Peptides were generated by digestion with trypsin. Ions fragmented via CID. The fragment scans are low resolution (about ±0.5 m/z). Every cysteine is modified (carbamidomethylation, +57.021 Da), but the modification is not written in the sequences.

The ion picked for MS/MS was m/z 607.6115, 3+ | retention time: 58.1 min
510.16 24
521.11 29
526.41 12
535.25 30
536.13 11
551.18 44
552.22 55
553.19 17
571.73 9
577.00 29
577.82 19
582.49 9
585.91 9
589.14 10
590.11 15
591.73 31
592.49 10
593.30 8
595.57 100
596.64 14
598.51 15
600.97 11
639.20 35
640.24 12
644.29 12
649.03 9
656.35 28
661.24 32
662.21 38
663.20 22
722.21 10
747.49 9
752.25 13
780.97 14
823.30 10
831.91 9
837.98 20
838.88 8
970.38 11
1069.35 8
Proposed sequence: KMESLYQCGFDDTVK
P(correct): 0.90
Could also be: none close
Mods: only the fixed ones
Chemical formula: C78H121N19O27S2
Precursor error: +0.3 ppm
Matched intensity: 15%
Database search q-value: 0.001
Order not fixed by the main ion series: K1-L5, Q7-F10, D11-K15
Fragment annotation: 535.25: y9++; 577.00: y5; 589.14: b5; 752.25: b6; 780.97: y7 or y13++; 837.98: b14++ or y14-H2O++; 1069.35: y9